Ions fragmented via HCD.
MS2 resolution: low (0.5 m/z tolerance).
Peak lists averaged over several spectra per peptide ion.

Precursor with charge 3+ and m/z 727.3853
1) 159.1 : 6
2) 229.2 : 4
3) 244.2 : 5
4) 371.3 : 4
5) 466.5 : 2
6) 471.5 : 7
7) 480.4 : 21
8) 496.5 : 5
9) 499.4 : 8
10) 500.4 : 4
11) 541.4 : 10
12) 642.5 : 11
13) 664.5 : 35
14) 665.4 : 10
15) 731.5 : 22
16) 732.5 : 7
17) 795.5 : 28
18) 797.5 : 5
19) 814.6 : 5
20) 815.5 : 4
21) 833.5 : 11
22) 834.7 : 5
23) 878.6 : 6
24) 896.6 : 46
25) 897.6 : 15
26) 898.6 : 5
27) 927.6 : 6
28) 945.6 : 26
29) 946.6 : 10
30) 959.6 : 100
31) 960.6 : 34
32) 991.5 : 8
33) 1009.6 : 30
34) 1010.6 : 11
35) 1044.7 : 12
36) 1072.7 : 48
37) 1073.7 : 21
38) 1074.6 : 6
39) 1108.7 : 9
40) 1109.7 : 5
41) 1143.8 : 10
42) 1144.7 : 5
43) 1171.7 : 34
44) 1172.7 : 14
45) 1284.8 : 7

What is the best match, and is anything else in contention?
LRDGVTTTDIVLTMTQM[Oxidation]LR
Chance of being right: 0.95

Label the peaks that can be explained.
b9 at 959.6, b10 at 1072.7, y7 at 896.6, y5 at 664.5, b9 iso1 at 960.6, b11 at 1171.7, y8 at 1009.6, y6 at 795.5, b10 iso1 at 1073.7, b9++ at 480.4, y7 iso1 at 897.6, b11 iso1 at 1172.7, a10 at 1044.7, b6 at 642.5, y8 iso1 at 1010.6, b5 at 541.4, y5 iso1 at 665.4, a11 at 1143.8, y9 at 1108.7, y8-H2O at 991.5, b9-H2O++ at 471.5, b12 at 1284.8, y7-H2O at 878.6, y9 iso1 at 1109.7

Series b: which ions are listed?
b5, b6, b9, b10, b11 and b12.

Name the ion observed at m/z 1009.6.
Peak at m/z 1009.6, assigned y8: the last 8 residues (LTMTQMLR), charge 1+.

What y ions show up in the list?
y5, y6, y7, y8 and y9.

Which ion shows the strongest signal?
The peak at m/z 959.6 is assigned to b9, which represents the first 9 residues (LRDGVTTTD), charge 1+.